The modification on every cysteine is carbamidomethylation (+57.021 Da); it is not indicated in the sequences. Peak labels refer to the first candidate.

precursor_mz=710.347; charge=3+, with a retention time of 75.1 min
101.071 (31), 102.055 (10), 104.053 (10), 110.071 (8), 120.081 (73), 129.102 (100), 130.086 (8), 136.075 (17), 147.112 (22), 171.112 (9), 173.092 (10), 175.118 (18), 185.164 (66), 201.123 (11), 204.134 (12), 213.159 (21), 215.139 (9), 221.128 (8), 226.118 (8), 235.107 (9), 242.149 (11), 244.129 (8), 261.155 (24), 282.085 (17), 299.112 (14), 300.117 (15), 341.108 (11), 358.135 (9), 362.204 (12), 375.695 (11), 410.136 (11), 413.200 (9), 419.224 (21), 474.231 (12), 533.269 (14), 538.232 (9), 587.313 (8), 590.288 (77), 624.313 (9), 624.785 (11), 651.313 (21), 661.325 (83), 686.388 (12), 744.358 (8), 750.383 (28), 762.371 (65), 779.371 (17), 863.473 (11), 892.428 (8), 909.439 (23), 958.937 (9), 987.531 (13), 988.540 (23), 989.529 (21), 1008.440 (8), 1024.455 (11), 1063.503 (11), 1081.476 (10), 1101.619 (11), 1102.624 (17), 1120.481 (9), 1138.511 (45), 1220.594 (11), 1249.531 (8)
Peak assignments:
147.112 y1 +K
204.134 y2 +G
261.155 y3 +G
362.204 y4 +T
419.224 y5 +G
533.269 y6 +N
590.288 y7 +G
661.325 y8 +A
762.371 y9 +T
909.439 y10 +F
1138.511 y13 +GGD
958.937 y19^2
213.159 b2 +VI
750.383 b6
375.695 b6^2
863.473 b7 +I
1220.594 b11
129.102 y1-18
130.086 y1-17
244.129 y3-17
173.092 y4-17^2
744.358 y9-18
1249.531 y14-17
624.785 y14-18^2
686.388 b6-64
185.164 a2
242.149 int(IQ)
358.135 int(QGGD)
410.136 int(DFM(ox))
538.232 int(KDFM(ox))
101.071 Q immonium
104.053 M immonium
120.081 F immonium
Putative IDs:
#1 VIKDFM(ox)IQGGDFTAGNGTGGK (99%)
Molecular formula: C92H145N25O31S
Calculated monoisotopic mass: 2128.0259 Da
Intensity explained: 70%
Measured neutral mass: 2128.019 Da

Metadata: Sample organism: Marchantia polymorpha. The study compares Marchantia polymorpha knock-down mutants of the FERONIA homolog (Mpfer-1) and the MARIS homolog (Mpmri-1) with wild-type Tak-1 and Tak-2 by transcriptomics and proteomics. It asks how these cell wall integrity components regulate defense and abscisic acid responses. Cleaved with trypsin. Measured on Q Exactive Plus (HCD).